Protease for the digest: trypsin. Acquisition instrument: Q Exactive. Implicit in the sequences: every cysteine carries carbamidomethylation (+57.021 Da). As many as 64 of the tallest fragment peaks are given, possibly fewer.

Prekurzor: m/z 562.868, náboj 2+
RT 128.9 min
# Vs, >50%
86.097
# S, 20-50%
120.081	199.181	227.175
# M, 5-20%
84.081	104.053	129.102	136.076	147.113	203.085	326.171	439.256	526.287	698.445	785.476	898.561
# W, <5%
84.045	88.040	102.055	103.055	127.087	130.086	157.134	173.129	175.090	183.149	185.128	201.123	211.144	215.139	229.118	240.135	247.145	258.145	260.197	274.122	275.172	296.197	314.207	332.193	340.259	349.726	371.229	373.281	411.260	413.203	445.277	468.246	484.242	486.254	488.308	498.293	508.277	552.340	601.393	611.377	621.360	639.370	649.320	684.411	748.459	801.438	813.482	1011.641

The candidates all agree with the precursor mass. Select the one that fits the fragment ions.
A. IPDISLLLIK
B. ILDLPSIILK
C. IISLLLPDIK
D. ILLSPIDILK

Candidate D.

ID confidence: 99%
Matched peaks: {"147.113": "y1", "260.197": "y2", "373.281": "y3", "488.308": "y4", "601.393": "y5", "698.445": "y6", "349.726": "y6 2+", "785.476": "y7", "898.561": "y8", "1011.641": "y9", "227.175": "b2", "340.259": "b3", "129.102": "y1-H2O", "130.086": "y1-NH3", "199.181": "a2", "173.129": "internal LS-CO", "183.149": "internal PI-CO", "201.123": "internal LS", "211.144": "internal PI", "229.118": "internal ID", "296.197": "internal LLS-H2O", "314.207": "internal LLS", "326.171": "internal PID", "411.260": "internal LLSP", "413.203": "internal SPID", "439.256": "internal PIDI", "552.340": "internal PIDIL", "84.081": "imm K-NH3", "86.097": "imm L/I", "88.040": "imm D"}